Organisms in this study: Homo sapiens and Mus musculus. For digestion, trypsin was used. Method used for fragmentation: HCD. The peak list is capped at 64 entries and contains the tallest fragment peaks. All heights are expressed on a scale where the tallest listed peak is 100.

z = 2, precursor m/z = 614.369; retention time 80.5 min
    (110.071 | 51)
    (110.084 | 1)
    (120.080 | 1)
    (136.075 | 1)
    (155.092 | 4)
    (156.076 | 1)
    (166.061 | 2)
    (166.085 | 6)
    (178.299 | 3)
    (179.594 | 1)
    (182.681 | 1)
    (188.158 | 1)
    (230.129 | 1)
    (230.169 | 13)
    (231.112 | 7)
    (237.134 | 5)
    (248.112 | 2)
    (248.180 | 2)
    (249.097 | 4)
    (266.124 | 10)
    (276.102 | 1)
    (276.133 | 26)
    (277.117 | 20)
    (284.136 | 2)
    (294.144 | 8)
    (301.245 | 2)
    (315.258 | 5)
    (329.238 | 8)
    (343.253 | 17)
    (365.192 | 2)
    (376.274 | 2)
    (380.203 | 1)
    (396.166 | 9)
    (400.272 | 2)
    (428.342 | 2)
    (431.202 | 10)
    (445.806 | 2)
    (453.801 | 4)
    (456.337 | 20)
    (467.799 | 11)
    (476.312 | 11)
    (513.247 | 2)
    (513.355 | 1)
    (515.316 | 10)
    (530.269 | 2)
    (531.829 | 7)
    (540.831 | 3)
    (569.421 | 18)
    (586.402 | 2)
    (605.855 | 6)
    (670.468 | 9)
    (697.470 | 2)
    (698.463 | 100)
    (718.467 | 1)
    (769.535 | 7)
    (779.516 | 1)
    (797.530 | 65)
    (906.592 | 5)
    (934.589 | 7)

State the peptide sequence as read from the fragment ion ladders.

With m/z 614.369 and charge 2+, the precursor has a neutral mass of 1226.723 Da.

Stepping through the y ions from the C-terminus, beginning from water plus a proton (19.018):
y1 166.085: +147.067 = F
y2 294.144: +128.059 = Q
y3 431.202: +137.058 = H
y4 530.269: +99.067 = V
From the end of the y ladder to the whole peptide (MH+): 697.46 = an open gap

The b ladder begins at 1.007 (a proton) and is read from the N-terminus:
b1 343.253: +342.246 = L/I with the terminal +229.16
b2 456.337: +113.084 = L/I
b3 569.421: +113.084 = L/I
b4 698.463: +129.042 = E
b5 797.530: +99.067 = V
b6 934.589: +137.059 = H
From the end of the b ladder to the whole peptide (MH+, less water): 275.13 = a mass that would fit F + Q

Peptide: [TMT6plex]-LILEVHQF | calculated mass: 1226.723 Da. The steps do not tell L from I, so the letters chosen there are not shown by the ladders.

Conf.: very high, 99%
Peak labels:
| m/z | ion |
|---|---|
| 166.09 | y(1) |
| 294.14 | y(2) |
| 431.20 | y(3) |
| 530.27 | y(4) |
| 343.25 | b(1) |
| 456.34 | b(2) |
| 569.42 | b(3) |
| 698.46 | b(4) |
| 797.53 | b(5) |
| 934.59 | b(6) |
| 467.80 | b(6)(2+) |
| 531.83 | b(7)(2+) |
| 276.13 | y(2)-H2O |
| 277.12 | y(2)-NH3 |
| 513.25 | y(4)-NH3 |
| 779.52 | b(5)-H2O |
| 315.26 | a(1) |
| 428.34 | a(2) |
| 670.47 | a(4) |
| 769.54 | a(5) |
| 906.59 | a(6) |
| 605.86 | parent-NH3(2+) |
| 237.13 | int VH |
| 266.12 | int HQ |
| 365.19 | int VHQ |
| 110.07 | immonium H |
| 120.08 | immonium F |
| 230.17 | tag ion |